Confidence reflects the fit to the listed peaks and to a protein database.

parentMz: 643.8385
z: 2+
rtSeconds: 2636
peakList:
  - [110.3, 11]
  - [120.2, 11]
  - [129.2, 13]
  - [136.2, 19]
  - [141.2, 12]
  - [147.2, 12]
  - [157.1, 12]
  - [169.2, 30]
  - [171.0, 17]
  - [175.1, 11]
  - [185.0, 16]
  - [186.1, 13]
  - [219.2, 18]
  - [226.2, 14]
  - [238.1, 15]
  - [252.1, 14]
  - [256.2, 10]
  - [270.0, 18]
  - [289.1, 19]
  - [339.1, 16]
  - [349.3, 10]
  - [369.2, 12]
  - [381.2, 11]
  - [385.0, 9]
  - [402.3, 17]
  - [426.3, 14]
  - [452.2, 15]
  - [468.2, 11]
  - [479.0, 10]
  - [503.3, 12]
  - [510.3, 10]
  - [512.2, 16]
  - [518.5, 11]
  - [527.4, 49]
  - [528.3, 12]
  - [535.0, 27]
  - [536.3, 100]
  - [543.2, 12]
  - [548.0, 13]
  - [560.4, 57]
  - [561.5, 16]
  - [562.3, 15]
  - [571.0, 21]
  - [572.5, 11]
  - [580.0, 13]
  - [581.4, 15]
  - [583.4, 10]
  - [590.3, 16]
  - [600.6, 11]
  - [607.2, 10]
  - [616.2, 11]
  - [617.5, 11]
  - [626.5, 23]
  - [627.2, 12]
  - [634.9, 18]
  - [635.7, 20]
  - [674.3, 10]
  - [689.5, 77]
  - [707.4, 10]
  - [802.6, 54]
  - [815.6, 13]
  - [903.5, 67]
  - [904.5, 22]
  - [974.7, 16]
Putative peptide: GASPATLEGTIGGR
Match confidence: high, 99%
Modifications: none
Monoisotopic mass: 1285.6626 Da
Share of listed intensity explained: 46%
Bonds covered: 11 of 13
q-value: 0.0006
Precursor neutral mass: 1285.662 Da
Order taken from the database: G1-A2
Peak labels:
ion	m/z
b2	129.2
y1-18	157.1
y1	175.1
y3	289.1
y4	402.3
y5	503.3
y11-18(2+)	527.4
y11(2+)	536.3
y6	560.4
y6+i	561.5
y12(2+)	580.0
p-18(2+)	634.9
y7	689.5
y8	802.6
y9	903.5
y9+i	904.5
y10	974.7

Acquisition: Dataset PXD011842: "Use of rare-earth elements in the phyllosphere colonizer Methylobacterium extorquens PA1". Biological source: Methylorubrum extorquens PA1. Digestion was done with trypsin. Fragmentation: HCD; instrument: Orbitrap Fusion. The fragment scans are low resolution (about ±0.5 m/z).